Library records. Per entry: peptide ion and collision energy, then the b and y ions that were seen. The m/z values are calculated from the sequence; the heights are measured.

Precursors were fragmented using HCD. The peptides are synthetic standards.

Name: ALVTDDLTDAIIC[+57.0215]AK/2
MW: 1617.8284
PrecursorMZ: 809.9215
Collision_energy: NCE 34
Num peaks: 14
147.11 34 y1
185.13 100 b2
218.15 13 y2
284.20 28 b3
378.18 54 y3
385.24 15 b4
491.26 44 y4
604.35 10 y5
675.39 19 y6
790.41 20 y7
891.46 29 y8
1119.57 9 y10
1234.60 13 y11
1335.65 23 y12

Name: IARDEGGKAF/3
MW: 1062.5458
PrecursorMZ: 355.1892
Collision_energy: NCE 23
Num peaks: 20
166.09 3 y1
185.13 1 b2
228.63 6 b4^2+
237.12 4 y2
240.13 2 y5^2+
293.15 3 b5^2+
341.23 1 b3
350.17 1 b7^2+
365.22 1 y3
414.22 1 b8^2+
422.24 2 y4
440.22 13 y8^2+
449.74 2 b9^2+
456.26 2 b4
475.74 100 y9^2+
479.26 8 y5
585.30 2 b5
608.30 4 y6
699.34 1 b7
723.33 1 y7

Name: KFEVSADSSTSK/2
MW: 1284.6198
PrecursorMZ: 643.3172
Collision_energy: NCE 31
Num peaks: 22
147.11 34 y1
234.14 27 y2
276.17 32 b2
335.19 17 y3
405.21 25 b3
422.22 13 y4
504.28 22 b4
509.26 48 y5
570.26 4 b11^2+
591.31 6 b5
624.28 23 y6
662.35 6 b6
695.32 28 y7
777.38 17 b7
782.35 97 y8
864.41 13 b8
881.42 60 y9
951.44 8 b9
1010.46 100 y10
1052.49 7 b10
1139.52 10 b11
1157.53 91 y11

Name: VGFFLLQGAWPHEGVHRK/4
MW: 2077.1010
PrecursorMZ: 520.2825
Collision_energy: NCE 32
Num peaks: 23
147.11 29 y1
157.10 13 b2
303.21 4 y2
304.17 16 b3
406.22 7 y10^3+
431.74 35 y7^2+
451.23 16 b4
480.26 97 y8^2+
543.30 6 y14^3+
564.32 38 b5
573.30 29 y9^2+
596.36 13 y5
608.82 12 y10^2+
637.33 100 y11^2+
660.35 8 y17^3+
677.40 13 b6
701.36 44 y12^2+
725.41 17 y6
757.90 27 y13^2+
814.44 15 y14^2+
862.46 12 y7
862.48 12 b8
959.52 17 y8

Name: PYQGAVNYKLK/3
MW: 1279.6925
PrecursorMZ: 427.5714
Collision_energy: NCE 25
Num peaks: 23
147.11 14 y1
260.20 17 y2
261.12 27 b2
276.18 6 y4^2+
333.20 22 y5^2+
382.74 17 y6^2+
388.29 21 y3
389.18 46 b3
418.26 4 y7^2+
446.20 46 b4
446.77 19 y8^2+
510.80 25 y9^2+
517.24 100 b5
551.36 50 y4
567.80 5 b10^2+
592.33 52 y10^2+
616.31 17 b6
665.40 98 y5
730.35 8 b7
764.47 18 y6
835.50 6 y7
892.53 34 y8
1021.51 1 b9

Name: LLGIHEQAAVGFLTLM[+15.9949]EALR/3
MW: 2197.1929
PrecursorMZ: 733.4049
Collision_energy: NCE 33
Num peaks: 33
175.12 25 y1
227.18 7 b2
284.20 3 b3
288.20 15 y2
359.24 16 y3
374.70 10 y6^2+
396.22 2 b7^2+
425.23 6 y7^2+
431.74 9 b8^2+
467.26 8 b9^2+
481.77 5 y8^2+
488.28 25 y4
516.80 2 b10^2+
534.34 6 b5
545.31 8 b11^2+
555.30 2 y9^2+
618.84 2 b12^2+
635.32 52 y5
663.38 12 b6
675.38 2 b13^2+
725.91 5 b14^2+
748.40 45 y6
791.44 15 b7
849.45 100 y7
862.48 40 b8
933.52 76 b9
962.53 36 y8
1032.58 32 b10
1089.61 60 b11
1109.60 8 y9
1166.62 20 y10
1236.67 25 b12
1349.76 2 b13

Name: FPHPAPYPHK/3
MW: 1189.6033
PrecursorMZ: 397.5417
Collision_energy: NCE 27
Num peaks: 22
147.11 9 y1
191.12 6 y3^2+
191.60 1 b3^2+
240.12 3 b4^2+
245.13 11 b2
275.64 17 b5^2+
284.17 19 y2
321.17 20 y5^2+
324.17 3 b6^2+
356.69 1 y6^2+
381.22 100 y3
382.19 40 b3
405.22 11 y7^2+
473.75 15 y8^2+
479.24 14 b4
522.27 17 y9^2+
544.29 9 y4
550.28 37 b5
641.34 58 y5
647.33 5 b6
712.38 7 y6
809.43 73 y7

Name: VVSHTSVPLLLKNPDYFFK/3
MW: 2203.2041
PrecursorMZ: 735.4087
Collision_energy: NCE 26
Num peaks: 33
147.11 34 y1
199.14 27 b2
286.18 7 b3
294.18 31 y2
404.22 14 b8^2+
423.24 12 b4
441.25 16 y3
465.72 8 y7^2+
517.31 15 b10^2+
524.28 12 b5
529.77 22 y8^2+
586.31 9 y9^2+
604.31 35 y4
642.85 10 y10^2+
694.92 29 b13^2+
710.38 40 b7
747.92 25 y12^2+
800.96 22 b15^2+
816.39 68 y6
840.97 22 y14^2+
882.49 18 b16^2+
891.50 70 y15^2+
920.52 53 b9
930.44 100 y7
956.02 7 b17^2+
960.02 16 y16^2+
1003.54 80 y17^2+
1033.60 39 b10
1058.53 46 y8
1146.69 39 b11
1171.61 31 y9
1284.70 8 y10
1494.84 12 y12

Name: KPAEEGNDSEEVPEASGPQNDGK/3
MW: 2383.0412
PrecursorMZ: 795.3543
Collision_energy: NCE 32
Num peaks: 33
147.11 2 y1
204.13 7 y2
226.15 2 b2
297.19 2 b3
319.16 3 y3
329.66 2 y6^2+
358.17 3 y7^2+
401.69 1 y8^2+
421.19 2 b8^2+
426.23 4 b4
433.20 7 y4
464.70 2 b9^2+
529.23 4 b10^2+
550.25 68 y11^2+
555.28 6 b5
593.75 9 b11^2+
599.79 4 y12^2+
612.30 2 b6
643.28 1 b12^2+
658.32 17 y6
715.34 25 y7
726.34 4 b7
802.37 29 y8
841.37 10 b8
873.41 34 y9
928.40 8 b9
1002.45 15 y10
1057.44 19 b10
1099.50 100 y11
1186.49 53 b11
1198.57 2 y12
1285.55 42 b12
1511.65 1 b14